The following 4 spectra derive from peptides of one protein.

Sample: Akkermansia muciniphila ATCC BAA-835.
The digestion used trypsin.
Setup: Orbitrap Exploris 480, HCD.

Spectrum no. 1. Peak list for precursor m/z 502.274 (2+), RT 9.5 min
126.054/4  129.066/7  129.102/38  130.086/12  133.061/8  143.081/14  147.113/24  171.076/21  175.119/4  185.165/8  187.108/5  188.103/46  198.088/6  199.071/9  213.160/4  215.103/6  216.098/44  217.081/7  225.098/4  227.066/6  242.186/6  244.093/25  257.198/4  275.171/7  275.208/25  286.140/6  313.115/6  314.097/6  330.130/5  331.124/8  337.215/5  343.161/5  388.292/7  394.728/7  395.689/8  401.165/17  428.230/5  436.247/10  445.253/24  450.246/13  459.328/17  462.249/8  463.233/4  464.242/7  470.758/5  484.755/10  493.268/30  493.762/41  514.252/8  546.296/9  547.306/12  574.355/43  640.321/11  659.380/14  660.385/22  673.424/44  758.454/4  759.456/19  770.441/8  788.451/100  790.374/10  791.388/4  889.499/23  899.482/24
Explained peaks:
129.102: y1-18
130.086: y1-17
147.113: y1
187.108: internal DV-28
188.103: a2
198.088: b2-18
199.071: b2-17
215.103: internal DV
216.098: b2
217.081: internal TD
242.186: internal LK
257.198: y2-18
275.208: y2
286.140: internal VDA
313.115: b3-18
314.097: b3-17
330.130: internal DVD
331.124: b3
337.215: y6^2+
388.292: y3
394.728: y7^2+
401.165: internal DVDA
436.247: y8-18^2+
445.253: y8^2+
459.328: y4
493.268: precursor-18^2+
493.762: precursor-17^2+
574.355: y5
673.424: y6
770.441: y7-18
788.451: y7
889.499: y8
Leading candidate: NTDVDALKK (confidence 99%)

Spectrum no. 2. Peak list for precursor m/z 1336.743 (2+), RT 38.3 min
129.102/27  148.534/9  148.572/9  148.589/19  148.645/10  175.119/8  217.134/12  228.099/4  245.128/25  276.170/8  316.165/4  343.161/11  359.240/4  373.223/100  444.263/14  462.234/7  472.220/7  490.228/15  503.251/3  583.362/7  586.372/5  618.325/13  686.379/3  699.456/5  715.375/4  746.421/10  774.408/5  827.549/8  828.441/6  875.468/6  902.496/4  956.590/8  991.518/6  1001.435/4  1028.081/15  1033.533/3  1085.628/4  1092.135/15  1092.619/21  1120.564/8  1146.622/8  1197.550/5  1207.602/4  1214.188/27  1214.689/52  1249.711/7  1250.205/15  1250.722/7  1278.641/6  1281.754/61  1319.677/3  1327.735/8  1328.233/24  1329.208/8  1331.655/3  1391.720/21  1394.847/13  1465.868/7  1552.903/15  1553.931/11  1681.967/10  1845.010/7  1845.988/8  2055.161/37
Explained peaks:
175.119: y1
217.134: internal PF-28
228.099: b3-18
245.128: internal PF
276.170: internal FK
316.165: internal APF
343.161: b4
359.240: y3
373.223: internal PFK
444.263: internal APFK
462.234: a5
472.220: b5-18
490.228: b5
503.251: internal PLYE
583.362: internal PFKPL
586.372: y5
618.325: b6
699.456: y6
715.375: b7
746.421: internal PFKPLY
827.549: y7
956.590: y8
991.518: b9
1028.081: y18^2+
1085.628: y9
1092.135: y19^2+
1120.564: b10
1207.602: b11
1214.188: y21^2+
1214.689: y21^2+ isotope
1249.711: y22^2+
1250.205: y22^2+ isotope
1278.641: b12
1281.754: y11
1327.735: precursor-18^2+
1328.233: precursor-17^2+
1391.720: b13
1394.847: y12
1465.868: y13
1552.903: y14
1681.967: y15
1845.010: y16
2055.161: y18
Leading candidate: SSAPFKPLYESALPVEEKLNIIAR (confidence 99%)

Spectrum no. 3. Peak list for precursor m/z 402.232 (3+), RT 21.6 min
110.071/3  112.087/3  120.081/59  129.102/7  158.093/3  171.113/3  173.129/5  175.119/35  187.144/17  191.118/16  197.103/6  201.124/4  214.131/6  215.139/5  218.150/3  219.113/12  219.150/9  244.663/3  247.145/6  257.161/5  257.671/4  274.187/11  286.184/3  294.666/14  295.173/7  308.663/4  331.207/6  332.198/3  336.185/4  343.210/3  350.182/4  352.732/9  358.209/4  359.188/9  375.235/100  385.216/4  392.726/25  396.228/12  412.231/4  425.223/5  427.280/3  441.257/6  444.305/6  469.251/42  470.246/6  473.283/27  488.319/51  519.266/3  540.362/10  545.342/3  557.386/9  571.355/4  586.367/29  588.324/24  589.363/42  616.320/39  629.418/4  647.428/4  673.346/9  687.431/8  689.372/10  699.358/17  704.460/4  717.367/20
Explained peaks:
112.087: imm(R-17)
120.081: imm(F)
158.093: y1-17
173.129: internal TV-28
175.119: y1
187.144: internal TI-28
197.103: b2-17
201.124: internal TV
214.131: b2
215.139: internal TI
244.663: y4^2+
257.161: y2-17
274.187: y2
286.184: y5-18^2+
308.663: b6^2+
350.182: b7-18^2+
358.209: y3-17
359.188: b7^2+
375.235: y3
396.228: precursor-18^3+
412.231: b4
441.257: a5
469.251: b5
488.319: y4
571.355: y5-18
588.324: a6
589.363: y5
616.320: b6
689.372: a7
699.358: b7-18
717.367: b7
Leading candidate: GRPTGFTITVR (confidence 99%)

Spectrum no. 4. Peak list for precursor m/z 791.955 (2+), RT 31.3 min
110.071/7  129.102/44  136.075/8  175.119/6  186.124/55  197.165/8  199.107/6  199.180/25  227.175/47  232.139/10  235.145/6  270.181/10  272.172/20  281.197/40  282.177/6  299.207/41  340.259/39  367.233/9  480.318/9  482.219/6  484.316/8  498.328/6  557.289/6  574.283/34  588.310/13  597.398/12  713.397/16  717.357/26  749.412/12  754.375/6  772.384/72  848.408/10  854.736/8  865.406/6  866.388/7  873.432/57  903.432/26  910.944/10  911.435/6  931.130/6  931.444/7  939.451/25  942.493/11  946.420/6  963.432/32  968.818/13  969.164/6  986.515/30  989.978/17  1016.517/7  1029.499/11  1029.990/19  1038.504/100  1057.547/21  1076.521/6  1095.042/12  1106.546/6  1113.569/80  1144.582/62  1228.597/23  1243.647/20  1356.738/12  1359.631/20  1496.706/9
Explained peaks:
129.102: y1-18
199.180: a2
227.175: b2
340.259: b3
574.283: y6
597.398: b6
754.375: y8-18
772.384: y8
873.432: y9
986.515: y10
1057.547: y11
1144.582: y12
1243.647: y13
1356.738: y14
Leading candidate: LILVSAITPTPSGEGK (confidence 99%)
Apparently also in the isolation window: GKLPTGPINHMDPLWEQVEGR, 3+, precursor 792.07. Ions: y1 175.119, b2 186.124, y2 232.139, b3 299.207, y5 588.310, y6 717.357, y7 903.432, y8 1016.517, y9 1113.569, y10 1228.597, y11 1359.631

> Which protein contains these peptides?
Formate--tetrahydrofolate ligase (fhs, B2UN63).

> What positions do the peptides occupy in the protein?
LILVSAITPTPSGEGK (61-76), NTDVDALKK (349-357), SSAPFKPLYESALPVEEKLNIIAR (432-455), GRPTGFTITVR (503-513).

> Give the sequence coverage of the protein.
Of the 557 residues in the protein, the peptides cover 60, or 11%.